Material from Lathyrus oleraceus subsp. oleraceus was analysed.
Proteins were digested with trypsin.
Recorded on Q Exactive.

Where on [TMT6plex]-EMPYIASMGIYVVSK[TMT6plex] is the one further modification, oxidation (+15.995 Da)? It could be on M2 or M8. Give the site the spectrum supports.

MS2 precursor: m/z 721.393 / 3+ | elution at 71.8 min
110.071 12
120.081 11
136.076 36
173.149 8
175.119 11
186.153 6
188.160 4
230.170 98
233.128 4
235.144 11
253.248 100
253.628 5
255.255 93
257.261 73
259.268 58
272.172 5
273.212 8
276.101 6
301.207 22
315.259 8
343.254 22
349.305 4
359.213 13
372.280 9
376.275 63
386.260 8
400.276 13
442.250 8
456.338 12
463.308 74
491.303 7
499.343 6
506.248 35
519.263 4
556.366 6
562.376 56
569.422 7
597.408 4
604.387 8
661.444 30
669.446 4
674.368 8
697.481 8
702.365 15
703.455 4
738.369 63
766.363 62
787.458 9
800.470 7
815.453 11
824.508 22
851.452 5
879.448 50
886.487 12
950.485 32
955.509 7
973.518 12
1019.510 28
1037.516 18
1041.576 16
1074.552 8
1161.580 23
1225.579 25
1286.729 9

The fragment evidence, b2+ at 506.248, b4+ at 766.363 and b5+ at 879.448, agrees with M2 but not with M8. Localized to M2: [TMT6plex]-EM[Oxidation]PYIASMGIYVVSK[TMT6plex].

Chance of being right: 99%
Fragment annotation: 230.170 whole tag, 463.308 y2+, 376.275 y1+, 738.369 a4+, 766.363 b4+, 562.376 y3+, 879.448 b5+, 136.076 imm(Y), 506.248 b2+, 950.485 b6+, 661.444 y4+, 1019.510 b7-H2O+, 1225.579 b9+, 1161.580 b9-CH4SO+, 824.508 y5+, 1037.516 b7+, 702.365 b4-CH4SO+, 359.213 b1+, 973.518 b7-CH4SO+, 886.487 b6-CH4SO+, 815.453 b5-CH4SO+, 442.250 b2-CH4SO+, 276.101 int. SMG, 851.452 a5+